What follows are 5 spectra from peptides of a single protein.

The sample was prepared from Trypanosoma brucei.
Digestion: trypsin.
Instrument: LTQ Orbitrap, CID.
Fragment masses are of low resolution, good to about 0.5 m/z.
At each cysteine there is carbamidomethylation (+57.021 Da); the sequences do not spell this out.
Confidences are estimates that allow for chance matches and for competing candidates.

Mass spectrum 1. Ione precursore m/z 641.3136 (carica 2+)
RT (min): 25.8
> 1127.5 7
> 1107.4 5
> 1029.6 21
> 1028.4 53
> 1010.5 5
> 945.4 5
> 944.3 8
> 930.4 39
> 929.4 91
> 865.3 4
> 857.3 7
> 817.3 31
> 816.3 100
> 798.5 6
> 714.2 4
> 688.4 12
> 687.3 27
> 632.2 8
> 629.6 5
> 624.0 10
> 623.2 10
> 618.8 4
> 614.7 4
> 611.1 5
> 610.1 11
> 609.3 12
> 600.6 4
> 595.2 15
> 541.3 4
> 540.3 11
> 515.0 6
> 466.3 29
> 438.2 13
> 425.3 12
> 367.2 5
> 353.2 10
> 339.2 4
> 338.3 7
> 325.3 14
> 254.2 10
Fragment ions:
y2 +YR	338.3
y3 +S	425.3
y4 +D	540.3
y5 +M(ox)	687.3
y6 +E	816.3
y7 +L	929.4
y8 +V	1028.4
y8^2	515.0
y9 +V	1127.5
b3 +GPV	254.2
b4 +V	353.2
b5 +L	466.3
b6 +E	595.2
b8 +M(ox)D	857.3
b9 +S	944.3
b10 +Y	1107.4
y6-H2O	798.5
y8-H2O	1010.5
a4	325.3
precursor-H2O^2	632.2
y4 isotope	541.3
y5 isotope	688.4
y6 isotope	817.3
y7 isotope	930.4
b9 isotope	945.4
y8 isotope	1029.6
Rank 1: GPVVLEM(ox)DSYR - almost certain, 99%

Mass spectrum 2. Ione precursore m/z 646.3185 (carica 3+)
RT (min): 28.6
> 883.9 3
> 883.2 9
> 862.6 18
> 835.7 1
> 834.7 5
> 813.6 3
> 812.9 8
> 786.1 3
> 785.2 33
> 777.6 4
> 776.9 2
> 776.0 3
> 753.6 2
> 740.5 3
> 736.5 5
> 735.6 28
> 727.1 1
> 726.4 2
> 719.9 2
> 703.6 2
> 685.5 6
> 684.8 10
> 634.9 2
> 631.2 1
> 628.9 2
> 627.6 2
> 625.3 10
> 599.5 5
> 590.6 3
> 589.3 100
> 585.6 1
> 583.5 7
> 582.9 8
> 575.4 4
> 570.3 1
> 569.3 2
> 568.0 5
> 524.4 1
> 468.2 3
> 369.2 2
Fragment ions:
y6	740.5
y12^2	735.6
y13^2 +V	785.2
y14^2 +V	834.7
y15^2 +P	883.2
y15^3	589.3
b5	468.2
b11^2	599.5
y11^2 or b13^2	684.8
Rank 1: GDPVVTGYRDHGLFM(ox)TR - almost certain, 99%

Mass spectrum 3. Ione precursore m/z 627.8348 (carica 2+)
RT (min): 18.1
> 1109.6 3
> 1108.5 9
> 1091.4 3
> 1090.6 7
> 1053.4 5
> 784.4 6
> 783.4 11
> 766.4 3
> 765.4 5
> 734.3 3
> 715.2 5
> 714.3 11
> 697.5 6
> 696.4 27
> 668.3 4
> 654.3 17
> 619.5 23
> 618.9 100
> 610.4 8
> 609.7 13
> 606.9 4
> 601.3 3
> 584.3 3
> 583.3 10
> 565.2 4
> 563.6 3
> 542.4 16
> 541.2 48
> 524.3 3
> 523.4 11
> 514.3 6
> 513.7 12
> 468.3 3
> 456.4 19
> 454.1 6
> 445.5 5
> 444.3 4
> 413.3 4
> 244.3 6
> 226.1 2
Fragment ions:
y5	541.2
y6 +L	654.3
y7 +E	783.4
y8^2 +K	456.4
y9^2 +D	513.7
b5	601.3
b6 +L	714.3
b10	1108.5
y7-H2O	765.4
b4-H2O	454.1
b5-H2O	583.3
b6-H2O	696.4
b10-H2O	1090.6
precursor-H2O^2	618.9
y5 isotope	542.4
b6-H2O isotope	697.5
b6 isotope	715.2
y7 isotope	784.4
b10 isotope	1109.6
Rank 1: EVDKELPPAEK - almost certain, 99%

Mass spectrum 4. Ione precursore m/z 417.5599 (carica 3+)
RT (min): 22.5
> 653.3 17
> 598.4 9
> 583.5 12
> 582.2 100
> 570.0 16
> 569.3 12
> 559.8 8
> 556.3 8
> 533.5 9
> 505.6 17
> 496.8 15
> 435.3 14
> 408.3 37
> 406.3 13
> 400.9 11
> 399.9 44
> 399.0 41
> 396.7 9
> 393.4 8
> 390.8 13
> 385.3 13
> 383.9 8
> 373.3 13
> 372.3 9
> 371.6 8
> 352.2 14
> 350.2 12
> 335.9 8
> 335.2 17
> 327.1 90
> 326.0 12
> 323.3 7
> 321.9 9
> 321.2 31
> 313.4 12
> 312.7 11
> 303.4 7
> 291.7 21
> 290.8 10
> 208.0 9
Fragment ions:
y3 +M(ox)IR	435.3
y4 +M(ox)	582.2
y5 +A	653.3
y5^2	327.1
y6^2 +L	383.9
y8^2 +EN	505.6
y9^2 +K	569.3
b5	598.4
b6^2 +A	335.2
b7-H2O^2	399.9
Rank 1: IKENLAM(ox)M(ox)IR - almost certain, 99%

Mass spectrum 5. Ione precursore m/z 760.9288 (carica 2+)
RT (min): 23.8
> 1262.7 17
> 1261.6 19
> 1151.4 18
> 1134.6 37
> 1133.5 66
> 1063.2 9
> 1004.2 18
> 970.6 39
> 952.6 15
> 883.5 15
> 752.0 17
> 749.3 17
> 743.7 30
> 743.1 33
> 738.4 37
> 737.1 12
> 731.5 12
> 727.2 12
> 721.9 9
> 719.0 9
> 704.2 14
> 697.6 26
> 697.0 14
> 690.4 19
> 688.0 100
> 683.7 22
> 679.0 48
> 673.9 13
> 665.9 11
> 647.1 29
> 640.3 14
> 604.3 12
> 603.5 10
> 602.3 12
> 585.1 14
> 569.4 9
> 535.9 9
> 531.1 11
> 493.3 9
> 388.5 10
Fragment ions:
y3 +KLK	388.5
y8	952.6
b5	569.4
b6 +A	640.3
b8 +DQ	883.5
b9 +S	970.6
b10 +Y	1133.5
b11 +K	1261.6
b12^2 +L	688.0
y6-NH3	749.3
b7-NH3	738.4
precursor-H2O^2	752.0
b10 isotope	1134.6
b11 isotope	1262.7
Rank 1: RVEALADQSYKLK - almost certain, 99%

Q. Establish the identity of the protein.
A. pyruvate dehydrogenase (acetyl-transferring) (Tb10.389.0890, Q388X3).

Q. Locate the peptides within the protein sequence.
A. IKENLAMMIR (47-56), RVEALADQSYKLK (59-71), GDPVVTGYRDHGLFMTR (97-113), GPVVLEMDSYR (269-279), EVDKELPPAEK (336-346).

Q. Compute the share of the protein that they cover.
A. 16% of the sequence (62 out of 378 residues).